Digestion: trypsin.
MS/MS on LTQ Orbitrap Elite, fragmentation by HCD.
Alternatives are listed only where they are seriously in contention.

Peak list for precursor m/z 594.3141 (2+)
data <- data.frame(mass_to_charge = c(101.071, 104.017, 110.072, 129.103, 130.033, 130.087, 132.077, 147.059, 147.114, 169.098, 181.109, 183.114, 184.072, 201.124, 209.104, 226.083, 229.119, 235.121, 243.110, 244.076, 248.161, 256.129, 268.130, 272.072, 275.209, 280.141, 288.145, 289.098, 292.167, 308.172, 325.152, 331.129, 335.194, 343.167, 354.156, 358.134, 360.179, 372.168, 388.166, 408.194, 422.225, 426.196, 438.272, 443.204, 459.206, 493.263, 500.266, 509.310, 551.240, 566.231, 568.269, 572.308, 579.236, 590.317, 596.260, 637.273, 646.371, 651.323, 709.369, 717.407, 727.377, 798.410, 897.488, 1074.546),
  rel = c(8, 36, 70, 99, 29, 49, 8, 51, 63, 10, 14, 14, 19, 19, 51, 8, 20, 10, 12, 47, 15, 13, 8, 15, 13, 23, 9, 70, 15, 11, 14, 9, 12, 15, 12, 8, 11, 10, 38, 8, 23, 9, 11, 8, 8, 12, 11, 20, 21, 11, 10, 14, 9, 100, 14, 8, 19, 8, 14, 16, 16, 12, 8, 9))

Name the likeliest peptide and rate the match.
LDNQAHAYKK
Chance of being right: 99%

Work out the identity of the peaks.
129.103 (y1-H2O+), 110.072 (immonium H), 147.114 (y1+), 130.087 (y1-NH3+), 280.141 (int AHA), 509.310 (y4+), 229.119 (b2+), 646.371 (y5+), 201.124 (a2+), 717.407 (y6+), 325.152 (b3-H2O+), 275.209 (y2+), 500.266 (int HAYK), 438.272 (y3+), 372.168 (int HAY), 1074.546 (y9+), 443.204 (int AHAY), 101.071 (immonium Q)

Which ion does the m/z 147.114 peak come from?
Ion: y1+. m/z: 147.114. Corresponds to the last residue (K), charge 1+.

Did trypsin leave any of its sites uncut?
1 (after K9).